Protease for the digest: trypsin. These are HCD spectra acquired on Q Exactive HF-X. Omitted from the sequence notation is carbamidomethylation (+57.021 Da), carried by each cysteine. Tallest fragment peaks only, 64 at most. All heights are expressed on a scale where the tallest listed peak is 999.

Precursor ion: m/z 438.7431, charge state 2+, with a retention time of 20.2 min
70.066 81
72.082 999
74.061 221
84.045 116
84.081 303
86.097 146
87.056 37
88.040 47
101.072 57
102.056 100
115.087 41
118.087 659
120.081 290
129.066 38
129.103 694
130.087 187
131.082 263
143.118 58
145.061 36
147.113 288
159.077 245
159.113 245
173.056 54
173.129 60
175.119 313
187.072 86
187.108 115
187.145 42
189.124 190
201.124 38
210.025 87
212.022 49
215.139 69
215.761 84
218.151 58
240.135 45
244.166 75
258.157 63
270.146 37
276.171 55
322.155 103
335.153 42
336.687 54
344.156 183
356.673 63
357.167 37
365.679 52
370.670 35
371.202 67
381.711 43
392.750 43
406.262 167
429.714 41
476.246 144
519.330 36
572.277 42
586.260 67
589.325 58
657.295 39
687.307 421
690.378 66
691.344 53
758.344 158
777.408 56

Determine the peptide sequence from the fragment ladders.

The precursor ion (m/z 438.7431, charge 2+) has a neutral mass of 875.472 Da.

Reading the y ions from the C-terminus, with water plus a proton (19.018) as the start:
y1 147.113: +128.095 = K
y2 218.151: +71.038 = A
y(n) 476.246: +258.095 = perhaps E + E
y(n) 589.325: +113.079 = L/I
y(n) 690.378: +101.053 = T
y(n) 777.408: +87.030 = S
Gap from the last y ion to MH+: 99.07 = V

Result: VSTL[gap 258.095]AK, incomplete where a mass is shown. L is written for L/I.

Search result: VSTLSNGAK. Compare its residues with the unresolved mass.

258.095 Da is SNG, whose residues add up to 258.096.
The whole peptide comes to 875.471 Da, against 875.472 measured.

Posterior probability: 99%
Assigned peaks: imm(V) (72.082); y1-H2O (129.103); imm(K-NH3) (84.081); y1 (147.113); a2 (159.113); imm(T) (74.061); y1-NH3 (130.087); imm(L/I) (86.097); y5 (476.246); b2 (187.108); y4-H2O (371.202); y7 (690.378); y6 (589.325); y2 (218.151); y8 (777.408); y7-H2O++ (336.687); y2-NH3 (201.124); imm(N) (87.056); b3-H2O (270.146)